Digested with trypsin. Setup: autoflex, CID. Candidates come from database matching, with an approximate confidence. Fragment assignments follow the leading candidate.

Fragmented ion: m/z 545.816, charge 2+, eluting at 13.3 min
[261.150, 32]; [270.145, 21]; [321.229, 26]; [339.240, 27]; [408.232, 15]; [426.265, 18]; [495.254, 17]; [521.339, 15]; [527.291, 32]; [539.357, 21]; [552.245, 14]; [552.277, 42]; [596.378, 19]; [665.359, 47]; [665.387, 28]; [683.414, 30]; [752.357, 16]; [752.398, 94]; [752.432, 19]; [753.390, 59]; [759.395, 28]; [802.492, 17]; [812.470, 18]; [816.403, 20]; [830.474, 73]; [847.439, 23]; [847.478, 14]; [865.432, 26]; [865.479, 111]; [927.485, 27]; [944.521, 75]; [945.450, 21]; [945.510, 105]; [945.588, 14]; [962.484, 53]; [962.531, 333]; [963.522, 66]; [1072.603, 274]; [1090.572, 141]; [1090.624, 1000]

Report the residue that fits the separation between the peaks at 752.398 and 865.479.
A residue mass of 113.084, that of leucine or isoleucine (L/I), matches the observed gap of 113.081.

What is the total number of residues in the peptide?
Length: 10 residues.

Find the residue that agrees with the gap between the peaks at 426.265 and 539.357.
For a gap of 113.092, the match is leucine or isoleucine (L/I), with residue mass 113.084.

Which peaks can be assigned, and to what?
1090.624 (parent+), 962.531 (y9+), 865.479 (y8+), 945.510 (y9-NH3+), 752.398 (y7+), 944.521 (b9+), 830.474 (b8+), 665.359 (y6+), 552.277 (y5+), 683.414 (b7+), 665.387 (b7-H2O+), 927.485 (b9-NH3+), 339.240 (b3+), 321.229 (b3-H2O+), 539.357 (b5+), 596.378 (b6+), 426.265 (b4+), 812.470 (b8-H2O+), 495.254 (y4+), 521.339 (b5-H2O+), 408.232 (y3+), 847.478 (y8-H2O+)

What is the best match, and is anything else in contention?
KPLSLGSFNK
ID confidence: firm, 99%
Lower-ranked matches: none found

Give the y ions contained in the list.
y3, y4, y5, y6, y7, y8 and y9.

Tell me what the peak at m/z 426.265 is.
That peak, m/z 426.265, is b4+: the first 4 residues (KPLS), charge 1+.